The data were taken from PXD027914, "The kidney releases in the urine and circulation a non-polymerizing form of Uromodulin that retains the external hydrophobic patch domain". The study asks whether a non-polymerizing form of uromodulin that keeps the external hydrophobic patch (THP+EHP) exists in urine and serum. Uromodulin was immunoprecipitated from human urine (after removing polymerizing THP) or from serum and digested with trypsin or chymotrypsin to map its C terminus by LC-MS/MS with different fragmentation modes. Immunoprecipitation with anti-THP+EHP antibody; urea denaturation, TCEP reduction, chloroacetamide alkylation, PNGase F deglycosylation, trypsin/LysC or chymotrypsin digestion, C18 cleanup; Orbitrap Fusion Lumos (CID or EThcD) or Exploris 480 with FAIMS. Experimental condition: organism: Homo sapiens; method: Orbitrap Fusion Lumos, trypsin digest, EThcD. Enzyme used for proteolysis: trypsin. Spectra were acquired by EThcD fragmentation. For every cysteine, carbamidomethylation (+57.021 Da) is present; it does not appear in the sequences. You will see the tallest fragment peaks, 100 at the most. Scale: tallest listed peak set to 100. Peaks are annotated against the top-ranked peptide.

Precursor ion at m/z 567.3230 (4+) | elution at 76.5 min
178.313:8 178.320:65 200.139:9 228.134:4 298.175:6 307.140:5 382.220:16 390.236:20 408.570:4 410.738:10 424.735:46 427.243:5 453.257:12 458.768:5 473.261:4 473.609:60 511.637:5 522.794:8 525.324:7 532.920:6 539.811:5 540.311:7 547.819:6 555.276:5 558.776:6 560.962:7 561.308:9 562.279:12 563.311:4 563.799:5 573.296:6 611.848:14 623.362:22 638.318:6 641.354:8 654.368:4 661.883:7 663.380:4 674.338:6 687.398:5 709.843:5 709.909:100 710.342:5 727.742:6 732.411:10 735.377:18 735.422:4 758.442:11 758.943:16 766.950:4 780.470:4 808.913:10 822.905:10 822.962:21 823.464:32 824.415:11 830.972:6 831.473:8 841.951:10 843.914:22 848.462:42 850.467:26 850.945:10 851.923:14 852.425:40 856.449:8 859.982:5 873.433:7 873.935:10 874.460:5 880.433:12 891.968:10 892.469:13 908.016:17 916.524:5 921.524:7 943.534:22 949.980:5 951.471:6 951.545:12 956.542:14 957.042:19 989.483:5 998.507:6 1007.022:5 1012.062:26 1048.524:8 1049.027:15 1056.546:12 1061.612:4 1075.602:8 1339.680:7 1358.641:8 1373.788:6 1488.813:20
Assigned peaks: y13^2+ = 709.909 | y13^3+ = 473.609 | b8^2+ = 424.735 | b8 = 848.462 | c15^2+ 13C = 823.464 | b19^2+ = 1012.062 | c6 = 623.362 | z18^2+ = 943.534 | c15^2+ = 822.962 | c14 = 1488.813 | z7^2+ = 390.236 | c18^2+ 13C = 957.042 | b7 = 735.377 | z17^2+ = 908.016 | c3 = 382.220 | z14^2+ 13C = 758.943 | y11^2+ = 611.848 | c18^2+ = 956.542 | c4 = 453.257 | y18^2+ = 951.545 | z14^2+ = 758.442 | a2 = 200.139 | b10^2+ = 522.794 | y15^2+ 13C = 831.473 | y10^2+ = 547.819 | y15^2+ = 830.972 | c13 = 1373.788 | z4 = 427.243 | c13^2+ = 687.398 | z10^2+ = 539.811 | b2 = 228.134 | z7+1 = 780.470 | b9^2+ = 473.261 | c10 = 1061.612
Top candidate: NIHALGEIPVQAIDRPVAQPK (firm, 99%)
Modified residues: none | Molecular formula: C101H168N30O29 | Calculated monoisotopic mass: 2265.2593 Da | Precursor mass error: +1.6 ppm | Share of listed intensity explained: 53% | Measured neutral mass: 2265.263 Da | Residues whose order the peaks leave open: N1-I2, L5-G6, A12-I13, P16-V17, P20-K21